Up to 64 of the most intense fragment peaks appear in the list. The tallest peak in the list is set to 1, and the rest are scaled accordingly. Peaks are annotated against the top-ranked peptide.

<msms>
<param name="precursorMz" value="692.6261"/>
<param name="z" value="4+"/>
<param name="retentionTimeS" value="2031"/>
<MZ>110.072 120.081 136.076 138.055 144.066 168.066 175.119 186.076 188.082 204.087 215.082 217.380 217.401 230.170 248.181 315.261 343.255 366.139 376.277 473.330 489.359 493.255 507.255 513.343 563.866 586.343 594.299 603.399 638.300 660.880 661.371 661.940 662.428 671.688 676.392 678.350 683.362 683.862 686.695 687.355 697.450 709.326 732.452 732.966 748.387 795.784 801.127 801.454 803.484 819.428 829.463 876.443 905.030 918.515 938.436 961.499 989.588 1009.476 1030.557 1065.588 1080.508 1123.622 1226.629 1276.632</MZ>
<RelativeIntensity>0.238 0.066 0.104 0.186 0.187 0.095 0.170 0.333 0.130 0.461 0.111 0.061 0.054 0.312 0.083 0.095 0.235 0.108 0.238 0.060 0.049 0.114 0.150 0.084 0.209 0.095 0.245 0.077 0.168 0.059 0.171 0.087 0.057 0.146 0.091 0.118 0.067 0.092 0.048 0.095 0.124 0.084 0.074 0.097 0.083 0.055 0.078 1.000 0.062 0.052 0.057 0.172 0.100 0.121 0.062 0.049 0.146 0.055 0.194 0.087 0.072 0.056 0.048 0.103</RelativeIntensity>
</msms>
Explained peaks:
- Imm-F, 120.081
- ox HexNAc fragment, 138.055
- ox HexNAc fragment, 144.066
- ox HexNAc-2H2O, 168.066
- y1, 175.119
- ox HexNAc-H2O, 186.076
- ox HexNAc, 204.087
- tag ion, 230.170
- a1, 315.261
- b1, 343.255
- ox HexHexNAc, 366.139
- b5++, 513.343
- b6++, 563.866
- y5, 594.299
- b9++, 697.450
- y6, 709.326
- b10++, 732.966
- Y0+++, 801.454
- b13++, 905.030
- y8, 938.436
- y9, 1009.476
- y17++, 1030.557
- y10, 1080.508
- y12, 1276.632
Assignment: [TMT6plex]-IPEK[TMT6plex]VTPVAATQDGFTNR + O-linked sugar of composition HexNAc1Hex1 (+365.132 Da) (site open) 90%
Precursor neutral mass: 2766.475 Da

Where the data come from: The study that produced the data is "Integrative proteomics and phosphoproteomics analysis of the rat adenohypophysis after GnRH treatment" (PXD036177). Sampled organism(s): Rattus norvegicus. The sample: material: adenohypophysis; multiplexed conditions: negative control and GnRH (gonadorelin) treated. Digest: trypsin. Mass spectrometer: Q Exactive HF. Fragmentation method: HCD.